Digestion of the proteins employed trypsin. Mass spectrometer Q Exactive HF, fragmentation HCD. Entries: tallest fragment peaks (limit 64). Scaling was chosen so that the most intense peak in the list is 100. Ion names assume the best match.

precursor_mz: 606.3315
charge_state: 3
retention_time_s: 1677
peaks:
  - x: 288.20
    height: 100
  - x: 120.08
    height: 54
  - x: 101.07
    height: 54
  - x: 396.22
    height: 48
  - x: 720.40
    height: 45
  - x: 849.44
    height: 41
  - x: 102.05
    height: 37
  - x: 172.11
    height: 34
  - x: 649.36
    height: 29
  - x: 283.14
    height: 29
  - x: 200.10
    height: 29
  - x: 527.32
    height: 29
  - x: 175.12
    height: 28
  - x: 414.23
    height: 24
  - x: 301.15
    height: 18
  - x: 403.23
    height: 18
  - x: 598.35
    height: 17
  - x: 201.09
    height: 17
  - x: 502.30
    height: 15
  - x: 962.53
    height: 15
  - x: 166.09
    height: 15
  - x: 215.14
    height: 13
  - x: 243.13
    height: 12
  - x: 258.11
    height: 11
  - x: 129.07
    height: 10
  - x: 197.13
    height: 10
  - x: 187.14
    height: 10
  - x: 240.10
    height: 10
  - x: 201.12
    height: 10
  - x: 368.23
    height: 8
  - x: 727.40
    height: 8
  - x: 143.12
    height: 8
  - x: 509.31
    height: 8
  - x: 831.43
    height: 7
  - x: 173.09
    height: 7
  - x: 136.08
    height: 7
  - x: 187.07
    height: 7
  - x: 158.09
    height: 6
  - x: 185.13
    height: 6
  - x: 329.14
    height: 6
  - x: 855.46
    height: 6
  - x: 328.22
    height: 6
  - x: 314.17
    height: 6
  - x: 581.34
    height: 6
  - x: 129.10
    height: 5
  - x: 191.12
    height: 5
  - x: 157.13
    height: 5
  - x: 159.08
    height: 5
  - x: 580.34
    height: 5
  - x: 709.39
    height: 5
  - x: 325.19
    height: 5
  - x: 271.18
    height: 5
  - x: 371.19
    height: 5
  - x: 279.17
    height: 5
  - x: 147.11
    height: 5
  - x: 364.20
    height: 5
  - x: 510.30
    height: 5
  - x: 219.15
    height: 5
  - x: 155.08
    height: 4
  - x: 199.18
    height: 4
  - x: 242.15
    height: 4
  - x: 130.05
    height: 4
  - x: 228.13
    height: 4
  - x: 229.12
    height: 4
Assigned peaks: {"175.12": "y1 +R", "288.20": "y2 +L", "403.23": "y3 +D", "502.30": "y4 +V", "649.36": "y5 +F", "325.19": "y5++", "720.40": "y6 +A", "849.44": "y7 +E", "962.53": "y8 +L", "129.07": "b1 +[+57.0215]-A", "200.10": "b2 +A", "301.15": "b3 +T", "414.23": "b4 +I", "527.32": "b5 +L", "598.35": "b6 +A", "727.40": "b7 +E", "855.46": "b8 +Q", "158.09": "y1-NH3", "271.18": "y2-NH3", "831.43": "y7-H2O", "283.14": "b3-H2O", "396.22": "b4-H2O", "509.31": "b5-H2O", "580.34": "b6-H2O", "709.39": "b7-H2O", "101.07": "a1", "172.11": "a2", "155.08": "internal AT-H2O", "157.13": "internal LA-CO", "173.09": "internal AT", "185.13": "internal LA", "187.14": "internal TI-CO", "197.13": "internal TI-H2O", "201.09": "internal AE", "201.12": "internal DL-CO", "215.14": "internal TI", "229.12": "internal DL", "240.10": "internal EQ-H2O", "242.15": "internal QL", "243.13": "internal LE", "258.11": "internal EQ", "314.17": "internal LAE", "328.22": "internal TIL", "329.14": "internal AEQ", "371.19": "internal EQL", "102.05": "E immonium", "120.08": "F immonium"}
Likeliest peptide: [+57.0215]-AATILAEQLEAFVDLR (favoured, 80%); else anything else (outside chance, 20%)